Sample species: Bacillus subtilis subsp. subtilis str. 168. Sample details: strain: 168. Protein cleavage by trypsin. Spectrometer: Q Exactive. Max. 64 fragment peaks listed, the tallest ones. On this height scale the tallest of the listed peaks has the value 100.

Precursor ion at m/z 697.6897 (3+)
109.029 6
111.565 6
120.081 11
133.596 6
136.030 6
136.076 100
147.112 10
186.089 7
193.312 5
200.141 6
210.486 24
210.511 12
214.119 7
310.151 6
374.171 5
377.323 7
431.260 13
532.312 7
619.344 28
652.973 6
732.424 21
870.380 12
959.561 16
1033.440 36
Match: THAFYSYYVNLISTGQVK
Assignment confidence: 0.99
Calculated monoisotopic mass: 2090.0473 Da; Share of listed intensity explained: 76%; Bonds covered: 9 of 17; Residues whose order the peaks leave open: T1-A3, F4-Y7, N10-L11, G15-V17
Peak identities: imm Y 136.08 | b8 1033.44 | y6 619.34 | y7 732.42 | y9 959.56 | y4 431.26 | b7 870.38 | imm F 120.08 | y1 147.11 | y5 532.31 | internal VN 214.12 | internal GQ 186.09 | b3 310.15